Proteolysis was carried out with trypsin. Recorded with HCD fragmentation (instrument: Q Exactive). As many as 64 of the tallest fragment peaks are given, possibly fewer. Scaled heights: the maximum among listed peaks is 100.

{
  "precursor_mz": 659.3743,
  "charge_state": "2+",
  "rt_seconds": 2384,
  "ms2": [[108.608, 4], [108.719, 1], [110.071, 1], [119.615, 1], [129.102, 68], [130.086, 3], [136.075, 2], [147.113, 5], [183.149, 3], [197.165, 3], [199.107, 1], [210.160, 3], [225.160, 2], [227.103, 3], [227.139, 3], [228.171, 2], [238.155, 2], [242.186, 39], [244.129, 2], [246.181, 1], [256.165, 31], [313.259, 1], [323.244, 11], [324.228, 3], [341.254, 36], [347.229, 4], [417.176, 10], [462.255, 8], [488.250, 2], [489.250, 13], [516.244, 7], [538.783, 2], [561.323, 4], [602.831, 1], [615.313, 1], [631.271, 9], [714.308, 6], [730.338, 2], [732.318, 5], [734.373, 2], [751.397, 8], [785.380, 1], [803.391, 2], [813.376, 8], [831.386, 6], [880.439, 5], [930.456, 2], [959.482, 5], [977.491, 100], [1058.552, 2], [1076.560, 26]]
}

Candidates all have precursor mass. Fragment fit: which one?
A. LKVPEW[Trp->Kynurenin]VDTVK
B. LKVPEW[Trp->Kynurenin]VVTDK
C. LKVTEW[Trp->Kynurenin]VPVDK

LKVPEW[Trp->Kynurenin]VDTVK, listed as A.

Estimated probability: 0.90
Matched peaks:
y8 977.491
y1-H2O 129.102
b2 242.186
b3 341.254
y9 1076.560
y8++ 489.250
b3-H2O 323.244
internal PEW[Trp->Kynurenin] 417.176
internal PEW[Trp->Kynurenin]VD 631.271
y6 751.397
y4 462.255
internal VPEW[Trp->Kynurenin] 516.244
y8-H2O 959.482
y1 147.113
y7 880.439
internal PEW[Trp->Kynurenin]VDT 732.318
y3 347.229
y5 561.323
internal PE 227.103
b3-NH3 324.228
y1-NH3 130.086
y9-H2O 1058.552
b2-NH3 225.160
y6-NH3 734.373
y9++ 538.783
y2-H2O 228.171
y10++ 602.831
a3 313.259
y2 246.181
internal PE-CO 199.107